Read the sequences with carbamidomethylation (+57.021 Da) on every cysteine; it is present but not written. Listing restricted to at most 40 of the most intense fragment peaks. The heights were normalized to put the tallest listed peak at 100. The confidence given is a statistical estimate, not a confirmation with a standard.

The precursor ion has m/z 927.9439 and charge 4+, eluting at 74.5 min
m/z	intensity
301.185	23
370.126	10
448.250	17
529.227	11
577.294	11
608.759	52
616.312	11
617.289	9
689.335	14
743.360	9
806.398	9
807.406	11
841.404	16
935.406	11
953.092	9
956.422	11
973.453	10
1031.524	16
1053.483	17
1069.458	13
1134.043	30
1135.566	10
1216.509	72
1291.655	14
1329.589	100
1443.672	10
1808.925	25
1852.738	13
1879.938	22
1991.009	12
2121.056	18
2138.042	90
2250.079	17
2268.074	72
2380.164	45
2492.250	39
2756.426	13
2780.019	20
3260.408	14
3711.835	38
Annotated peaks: 301.185 y3, 448.250 y4, 577.294 y5, 806.398 y7, 1291.655 y11, 1808.925 y15, 1879.938 y16, 2138.042 y18, 1134.043 y19++, 2380.164 y20, 841.404 b6, 956.422 b7, 1216.509 b9, 608.759 b9++, 1329.589 b10, 1991.009 y17-H2O, 2121.056 y18-NH3, 2250.079 y19-NH3, 1069.458 b8-H2O, 1443.672 b23-NH3++
Peptide: FFVHFYDMEIIEEEAFLAWKEDITQEFPGK, 90%
Modifications: none | Monoisotopic mass: 3707.7534 Da | Intensity explained: 63% | Cleavages seen: 13 of 29 | Protein match: Eukaryotic translation initiation factor 4 gamma 2 (EIF4G2, P78344) | Protein positions: 851-880 | Species: Homo sapiens

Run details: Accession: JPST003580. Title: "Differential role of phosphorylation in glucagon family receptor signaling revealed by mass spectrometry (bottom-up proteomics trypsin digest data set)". Origin (species): Homo sapiens. Experimental condition: strain: FreeStyle 293-F; material: cells; treatment: vehicle (DMSO); time: 10 min. Enzymatic digestion was performed using trypsin.